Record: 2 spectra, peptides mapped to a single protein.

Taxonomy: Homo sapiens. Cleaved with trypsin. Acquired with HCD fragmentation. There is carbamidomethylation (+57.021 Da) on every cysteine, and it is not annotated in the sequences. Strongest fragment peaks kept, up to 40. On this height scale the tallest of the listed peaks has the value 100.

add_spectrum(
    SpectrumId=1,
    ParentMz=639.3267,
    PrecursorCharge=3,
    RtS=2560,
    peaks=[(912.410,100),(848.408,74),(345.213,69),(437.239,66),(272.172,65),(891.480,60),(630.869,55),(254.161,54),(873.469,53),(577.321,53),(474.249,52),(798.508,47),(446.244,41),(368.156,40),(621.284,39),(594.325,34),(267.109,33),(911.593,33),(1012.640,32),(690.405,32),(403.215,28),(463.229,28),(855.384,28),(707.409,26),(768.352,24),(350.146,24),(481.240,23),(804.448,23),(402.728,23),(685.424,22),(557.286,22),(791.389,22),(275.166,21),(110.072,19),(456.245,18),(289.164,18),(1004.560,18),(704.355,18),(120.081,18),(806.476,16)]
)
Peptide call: RPHSVIGGSLGSFM(+15.99)AMPR [95%]
Fragment ions: 272.172 y2, 403.215 y3, 474.249 y4, 621.284 y5, 768.352 y6, 855.384 y7, 912.410 y8, 254.161 b2, 577.321 b5, 289.164 b5²⁺, 690.405 b6, 804.448 b8, 402.728 b8²⁺, 891.480 b9, 446.244 b9²⁺, 1004.560 b10, 557.286 y5-CH4SO, 704.355 y6-CH4SO, 791.389 y7-CH4SO, 848.408 y8-CH4SO, 873.469 b9-H2O, 437.239 b9-H2O²⁺, 110.072 immonium H, 120.081 immonium F

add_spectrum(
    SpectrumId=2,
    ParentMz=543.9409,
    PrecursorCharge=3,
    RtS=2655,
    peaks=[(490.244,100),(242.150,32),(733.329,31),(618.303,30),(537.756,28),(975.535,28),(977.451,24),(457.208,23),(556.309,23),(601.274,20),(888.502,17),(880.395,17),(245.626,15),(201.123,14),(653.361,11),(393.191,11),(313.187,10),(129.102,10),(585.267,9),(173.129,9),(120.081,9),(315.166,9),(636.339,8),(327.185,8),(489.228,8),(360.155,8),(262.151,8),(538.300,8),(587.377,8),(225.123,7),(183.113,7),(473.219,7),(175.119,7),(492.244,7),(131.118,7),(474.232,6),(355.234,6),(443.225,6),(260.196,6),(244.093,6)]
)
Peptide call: LQINSPPFDQPMSR [99%]
Fragment ions: 175.119 y1, 262.151 y2, 393.191 y3, 490.244 y4, 245.626 y4²⁺, 618.303 y5, 733.329 y6, 880.395 y7, 977.451 y8, 489.228 y8²⁺, 537.756 y9²⁺, 242.150 b2, 355.234 b3, 556.309 b5, 653.361 b6, 473.219 y4-NH3, 601.274 y5-NH3, 225.123 b2-NH3, 538.300 b5-H2O, 636.339 b6-NH3, 244.093 int(DQ), 315.166 int(INS), 360.155 int(PFD), 443.225 int(QINS), 457.208 int(PPFD), 585.267 int(PPFDQ), 120.081 immonium F

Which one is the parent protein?
Cyclin-dependent kinase 17 (CDK17, Q00537).

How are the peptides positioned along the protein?
RPHSVIGGSLGSFMAMPR (72-89), LQINSPPFDQPMSR (161-174).

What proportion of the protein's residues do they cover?
The peptides cover 32 of the 523 residues, i.e. 6%.